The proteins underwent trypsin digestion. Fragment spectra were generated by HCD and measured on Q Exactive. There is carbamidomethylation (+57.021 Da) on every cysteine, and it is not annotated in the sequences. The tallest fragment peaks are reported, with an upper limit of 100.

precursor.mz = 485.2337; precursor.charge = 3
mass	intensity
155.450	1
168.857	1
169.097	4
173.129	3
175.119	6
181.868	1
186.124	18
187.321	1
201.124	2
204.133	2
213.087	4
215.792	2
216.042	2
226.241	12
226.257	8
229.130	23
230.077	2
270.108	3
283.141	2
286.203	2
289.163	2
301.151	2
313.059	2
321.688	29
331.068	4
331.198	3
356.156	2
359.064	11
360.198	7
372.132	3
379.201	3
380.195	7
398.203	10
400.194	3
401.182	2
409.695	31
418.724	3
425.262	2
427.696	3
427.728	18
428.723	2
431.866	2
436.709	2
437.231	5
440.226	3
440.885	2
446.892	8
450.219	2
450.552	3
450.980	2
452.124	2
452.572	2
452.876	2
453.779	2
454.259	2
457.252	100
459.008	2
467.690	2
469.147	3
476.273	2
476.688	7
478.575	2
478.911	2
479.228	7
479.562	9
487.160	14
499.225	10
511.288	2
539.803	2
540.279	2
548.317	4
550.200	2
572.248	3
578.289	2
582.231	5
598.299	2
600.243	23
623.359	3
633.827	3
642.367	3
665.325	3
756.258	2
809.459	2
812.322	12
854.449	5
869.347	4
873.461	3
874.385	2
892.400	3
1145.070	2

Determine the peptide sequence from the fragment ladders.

Precursor neutral mass is 1452.679 Da (m/z 485.2337, charge state 3+).

y series, reading in from the C-terminus, initial value water plus a proton (19.018):
y1 175.119: +156.101 = R
y2 289.163: +114.044 = N
y3 360.198: +71.035 = A
y4 457.252: +97.054 = P
y6 642.367: +185.115 = tentatively G + K, order unknown
y8 854.449: +212.082 = tentatively D + P, order unknown
Between the last y ion and the whole peptide (MH+): 599.24 = a gap of unknown composition

The b-ion series, read from the N-terminus, with a start of 1.007 (one proton):
b? 359.064: +358.057 = a gap of unknown composition
b? 487.160: +128.096 = K
b? 600.243: +113.083 = L/I
b? 812.322: +212.079 = tentatively D + P, order unknown
b? 869.347: +57.025 = G

The complement of y 457.252 lies 128.09 from b 869.347: K

Combined: <358.057>KL<212.079>GKPANR. These steps give only the mass of each gap. Mass does not tell L from I, so L stands for either.

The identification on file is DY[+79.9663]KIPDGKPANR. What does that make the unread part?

DY[+79.9663] weighs 358.057, for the gap of 358.057.
PD weighs 212.080, for the gap of 212.079.
Peptide mass: 1452.676 Da (calculated).

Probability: 0.99
Ion assignments:
- 175.119: y1
- 289.163: y2
- 360.198: y3
- 457.252: y4
- 229.130: y4²⁺
- 642.367: y6
- 321.688: y6²⁺
- 379.201: y7²⁺
- 854.449: y8
- 427.728: y8²⁺
- 548.317: y10²⁺
- 446.892: y11³⁺
- 359.064: b2
- 487.160: b3
- 600.243: b4
- 812.322: b6
- 869.347: b7
- 499.225: b8²⁺
- 440.226: y4-NH3
- 418.724: y8-H2O²⁺
- 539.803: y10-NH3²⁺
- 469.147: b3-H2O
- 582.231: b4-H2O
- 331.068: a2
- 572.248: a4
- 452.572: p-H3PO4³⁺
- 479.228: p-H2O³⁺
- 479.562: p-NH3³⁺
- 169.097: PA internal
- 186.124: GK internal
- 213.087: PD internal
- 270.108: PDG internal
- 283.141: PAN internal
- 301.151: DGK internal
- 372.132: Y[+79.9663]K internal
- 398.203: PDGK internal
- 216.042: Y(ph) immonium